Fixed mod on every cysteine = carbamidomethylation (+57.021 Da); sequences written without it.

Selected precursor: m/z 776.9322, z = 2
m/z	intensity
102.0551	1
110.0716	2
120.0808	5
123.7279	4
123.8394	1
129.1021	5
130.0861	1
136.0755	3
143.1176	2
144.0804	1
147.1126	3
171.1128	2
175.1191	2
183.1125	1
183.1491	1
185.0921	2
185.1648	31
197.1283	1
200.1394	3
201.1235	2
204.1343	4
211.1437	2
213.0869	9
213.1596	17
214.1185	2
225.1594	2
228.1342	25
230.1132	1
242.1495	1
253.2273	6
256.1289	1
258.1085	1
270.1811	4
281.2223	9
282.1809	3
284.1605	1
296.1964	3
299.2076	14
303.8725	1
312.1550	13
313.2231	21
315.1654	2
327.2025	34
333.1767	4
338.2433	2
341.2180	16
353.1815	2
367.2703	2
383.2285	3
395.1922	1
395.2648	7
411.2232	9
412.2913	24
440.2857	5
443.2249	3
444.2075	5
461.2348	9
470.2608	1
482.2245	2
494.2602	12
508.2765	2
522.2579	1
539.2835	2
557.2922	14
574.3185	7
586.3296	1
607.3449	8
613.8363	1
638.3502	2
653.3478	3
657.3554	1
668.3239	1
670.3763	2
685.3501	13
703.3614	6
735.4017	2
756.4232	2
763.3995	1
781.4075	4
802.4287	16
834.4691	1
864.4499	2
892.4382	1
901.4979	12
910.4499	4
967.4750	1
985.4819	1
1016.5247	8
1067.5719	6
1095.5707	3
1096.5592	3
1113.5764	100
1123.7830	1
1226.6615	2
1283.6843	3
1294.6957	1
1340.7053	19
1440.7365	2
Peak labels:
147.1126,y1
204.1343,y2
333.1767,y3
461.2348,y4
574.3185,y5
703.3614,y6
802.4287,y7
901.4979,y8
1016.5247,y9
1113.5764,y10
557.2922,y10^2
1226.6615,y11
613.8363,y11^2
1283.6843,y12
1340.7053,y13
213.1596,b2
270.1811,b3
327.2025,b4
440.2857,b5
129.1021,y1-H2O
130.0861,y1-NH3
315.1654,y3-H2O
443.2249,y4-H2O
444.2075,y4-NH3
685.3501,y6-H2O
1095.5707,y10-H2O
1096.5592,y10-NH3
185.1648,a2
299.2076,a4
412.2913,a5
143.1176,internal LG-CO
171.1128,internal LG
183.1491,internal LP-CO
185.0921,internal PD-CO
211.1437,internal LP
213.0869,internal PD
228.1342,internal LGG
230.1132,internal QE-CO
242.1495,internal IQ
258.1085,internal QE
312.1550,internal PDV
341.2180,internal LGGL
411.2232,internal PDVV
470.2608,internal VT(fo)IQ
653.3478,internal PDVVT(fo)I
102.0551,E immonium
Hits:
#1 VLGGLPDVVT(fo)IQEGK, 90%
Mods: formylation on T10
Bond coverage: 13 of 14
Protein: Myomesin-1 (MYOM1, P52179)
Location: 1574-1588
Organism: Homo sapiens
Order not shown by the fragments: V1-L2

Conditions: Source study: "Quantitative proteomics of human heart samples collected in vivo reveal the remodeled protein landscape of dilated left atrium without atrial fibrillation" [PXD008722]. The sample is from Homo sapiens. The sample: material: right atrium biopsy; clinical group: mitral valve regurgitation; fraction: 1. Proteins were cut into peptides with trypsin. Recorded with HCD fragmentation (instrument: Q Exactive).